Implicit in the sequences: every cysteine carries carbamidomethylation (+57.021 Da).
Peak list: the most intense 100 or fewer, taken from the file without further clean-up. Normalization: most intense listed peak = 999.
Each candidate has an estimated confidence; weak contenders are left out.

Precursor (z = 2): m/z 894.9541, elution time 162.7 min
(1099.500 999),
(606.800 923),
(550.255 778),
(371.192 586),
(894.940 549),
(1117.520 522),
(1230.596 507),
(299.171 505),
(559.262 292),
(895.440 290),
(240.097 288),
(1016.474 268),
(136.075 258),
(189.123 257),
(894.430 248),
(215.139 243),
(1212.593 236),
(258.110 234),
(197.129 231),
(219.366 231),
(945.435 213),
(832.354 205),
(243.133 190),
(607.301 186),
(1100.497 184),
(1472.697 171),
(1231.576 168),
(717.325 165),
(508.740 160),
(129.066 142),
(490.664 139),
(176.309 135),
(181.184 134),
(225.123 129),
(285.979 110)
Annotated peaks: 136.08 Y immonium, 189.12 y2, 299.17 y3-H2O, 371.19 int(LEQ), 717.33 b7, 832.35 b8, 945.44 b9, 1016.47 b10, 1099.50 b11-H2O, 1100.50 b11-H2O iso1, 1117.52 b11, 1212.59 b12-H2O, 1230.60 b12
Leading candidate: SPYSGPQDLATLLEQIG - high, 90%
Elemental formula: C79H125N19O28 | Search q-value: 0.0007 | Protein: Ankyrin repeat and SAM domain-containing protein 3 (Anks3, Q9CZK6) | Observed mass: 1787.894 Da | Cleavage: one end was not made by the enzyme | Residues the ladder does not order: S1-Q7, L13-Q15, I16-G17

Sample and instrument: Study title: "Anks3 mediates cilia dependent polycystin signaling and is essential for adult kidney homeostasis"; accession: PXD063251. Source species: Mus musculus. Anti-Anks3 immunoprecipitation with Protein G magnetic beads; SDS-PAGE, 75 kDa band excised, in-gel reduction, alkylation and trypsin digestion; nanoACQUITY C18 nanoLC, Orbitrap HCD MS/MS, label-free quantitation, triplicate injections. Sample conditions: strain: Pkd1 flox/flox; Pax8rtTA; TetOCre; material: primary kidney cell culture; extract: anti-Anks3 immunoprecipitate, 75 kDa gel band. Proteins were subjected to digestion with trypsin. Run on Q Exactive Plus.